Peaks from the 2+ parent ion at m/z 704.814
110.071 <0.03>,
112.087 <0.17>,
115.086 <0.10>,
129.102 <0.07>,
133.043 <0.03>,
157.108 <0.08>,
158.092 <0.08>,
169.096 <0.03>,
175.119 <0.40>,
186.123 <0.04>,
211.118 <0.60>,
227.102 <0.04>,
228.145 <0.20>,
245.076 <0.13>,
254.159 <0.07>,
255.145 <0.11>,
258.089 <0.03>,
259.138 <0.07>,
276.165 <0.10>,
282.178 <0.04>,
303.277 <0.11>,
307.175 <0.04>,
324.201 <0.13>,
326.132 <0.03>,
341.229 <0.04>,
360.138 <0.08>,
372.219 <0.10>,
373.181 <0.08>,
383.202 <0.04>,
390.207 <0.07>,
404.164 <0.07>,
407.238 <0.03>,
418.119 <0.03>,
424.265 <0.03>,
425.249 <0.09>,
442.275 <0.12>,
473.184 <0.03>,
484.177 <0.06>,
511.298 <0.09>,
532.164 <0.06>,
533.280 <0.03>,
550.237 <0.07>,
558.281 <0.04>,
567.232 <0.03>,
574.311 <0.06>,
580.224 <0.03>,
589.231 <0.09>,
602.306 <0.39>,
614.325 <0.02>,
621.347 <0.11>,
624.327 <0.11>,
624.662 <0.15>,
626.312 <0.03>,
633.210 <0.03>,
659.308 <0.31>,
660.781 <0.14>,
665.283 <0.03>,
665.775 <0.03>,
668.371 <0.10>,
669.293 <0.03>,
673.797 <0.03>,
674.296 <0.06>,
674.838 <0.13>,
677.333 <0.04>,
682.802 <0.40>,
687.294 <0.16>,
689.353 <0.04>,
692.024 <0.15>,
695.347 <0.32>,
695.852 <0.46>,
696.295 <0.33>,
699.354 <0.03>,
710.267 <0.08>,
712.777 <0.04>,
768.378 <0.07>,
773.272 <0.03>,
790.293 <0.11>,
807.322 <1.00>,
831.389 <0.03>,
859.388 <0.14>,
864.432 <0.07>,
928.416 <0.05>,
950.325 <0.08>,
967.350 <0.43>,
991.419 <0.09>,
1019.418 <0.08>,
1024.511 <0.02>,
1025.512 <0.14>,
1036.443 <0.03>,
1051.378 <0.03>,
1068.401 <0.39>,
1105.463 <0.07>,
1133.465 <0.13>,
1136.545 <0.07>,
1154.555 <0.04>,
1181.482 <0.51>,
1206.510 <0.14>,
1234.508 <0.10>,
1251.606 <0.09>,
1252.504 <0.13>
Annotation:
175.119: y1
276.165: y2
390.207: y3
550.237: y4
710.267: y5
807.322: y6
404.164: y6(2+)
967.350: y7
484.177: y7(2+)
1068.401: y8
1181.482: y9
669.293: y10(2+)
228.145: b2
341.229: b3
442.275: b4
602.306: b5
699.354: b6
859.388: b7
1019.418: b8
1133.465: b9
567.232: b9(2+)
1234.508: b10
157.108: y1-H2O
158.092: y1-NH3
259.138: y2-NH3
373.181: y3-NH3
790.293: y6-NH3
950.325: y7-NH3
1051.378: y8-NH3
660.781: y10-NH3(2+)
211.118: b2-NH3
324.201: b3-NH3
424.265: b4-H2O
425.249: b4-NH3
574.311: a5
831.389: a7
991.419: a8
1105.463: a9
1206.510: a10
696.295: precursor-NH3(2+)
258.089: int C(cam)P
418.119: int C(cam)PC(cam)
532.164: int PC(cam)C(cam)N
633.210: int PC(cam)C(cam)NT
112.087: R-NH3 immonium
133.043: C(cam) immonium
Interpretation: ARLTC(cam)PC(cam)C(cam)NTR (secure)
Calculated mass: 1407.6170 Da | Intensity explained: 59% | Protein match: E3 ubiquitin-protein ligase BRE1B (RNF40, O75150) | Residues: 944-954 | Organism: Homo sapiens | Order taken from the database: none
Probable co-eluting peptide: RPEGPGAQAPSSPR (2+), giving b2 254.159, b3 383.202, y6 614.325, b9 864.432, y11 1024.511

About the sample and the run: Sample organism: Homo sapiens. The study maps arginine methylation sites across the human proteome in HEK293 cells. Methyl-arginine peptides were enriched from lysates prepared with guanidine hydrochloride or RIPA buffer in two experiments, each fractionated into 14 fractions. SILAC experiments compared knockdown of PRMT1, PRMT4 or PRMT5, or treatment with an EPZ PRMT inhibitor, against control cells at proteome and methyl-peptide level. Protease used: trypsin. Fragmentation type: HCD.